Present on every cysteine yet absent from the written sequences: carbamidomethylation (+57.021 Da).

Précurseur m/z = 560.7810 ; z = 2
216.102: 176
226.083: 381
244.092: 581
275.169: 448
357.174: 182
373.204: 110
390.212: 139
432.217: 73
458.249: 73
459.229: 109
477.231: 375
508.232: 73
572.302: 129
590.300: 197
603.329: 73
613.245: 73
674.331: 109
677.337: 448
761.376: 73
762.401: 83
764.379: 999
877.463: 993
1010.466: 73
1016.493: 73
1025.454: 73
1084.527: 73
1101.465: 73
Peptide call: no peptide assigned
Observed mass: 1119.547 Da

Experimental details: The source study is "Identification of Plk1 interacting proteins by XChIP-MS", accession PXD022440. Taxon: Xenopus laevis. Digestion of the proteins employed trypsin. The instrument was TripleTOF 4600.